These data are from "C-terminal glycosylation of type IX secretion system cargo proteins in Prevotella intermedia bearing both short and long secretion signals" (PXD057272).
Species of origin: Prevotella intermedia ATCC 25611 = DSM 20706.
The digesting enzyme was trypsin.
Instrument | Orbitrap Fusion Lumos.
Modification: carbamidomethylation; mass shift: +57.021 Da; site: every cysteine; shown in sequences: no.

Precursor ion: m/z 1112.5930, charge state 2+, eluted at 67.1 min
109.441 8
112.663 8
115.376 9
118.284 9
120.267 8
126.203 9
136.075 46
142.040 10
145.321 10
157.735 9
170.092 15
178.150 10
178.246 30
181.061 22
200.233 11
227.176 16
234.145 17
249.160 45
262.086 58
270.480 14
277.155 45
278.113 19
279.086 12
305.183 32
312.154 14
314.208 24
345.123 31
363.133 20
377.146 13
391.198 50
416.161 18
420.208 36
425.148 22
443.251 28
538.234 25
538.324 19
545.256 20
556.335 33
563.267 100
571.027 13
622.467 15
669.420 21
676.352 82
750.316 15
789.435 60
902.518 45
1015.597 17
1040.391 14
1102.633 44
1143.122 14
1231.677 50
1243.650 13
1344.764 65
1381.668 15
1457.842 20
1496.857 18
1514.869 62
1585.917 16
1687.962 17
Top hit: LYNM(ox)TAGIIESLLLIE(me)DASK, weak, 45% or LYNM(ox)TAGIIESLLLLE(me)DASK, weak, 45%
Neutral mass: 2223.171 Da
Peak annotations, assuming the first: y5 563.267, y6 676.352, y12 1344.764, y14 1514.869, y7 789.435, int NM(ox) 262.086, y11 1231.677, b3 391.198, imm Y 136.075, a2 249.160, b2 277.155, y8 902.518, y10 1102.633, y4 420.208, y3 305.183, int NM(ox)T-H2O 345.123, int IIES 443.251, b4 538.234, int SLL 314.208, int YNM(ox) 425.148, y5-H2O 545.256, int NM(ox)T 363.133, y13 1457.842, int YN 278.113, y14-H2O 1496.857, y2 234.145, y9 1015.597, int II 227.176, y15 1585.917, b7-NH3 750.316, int M(ox)TAG 377.146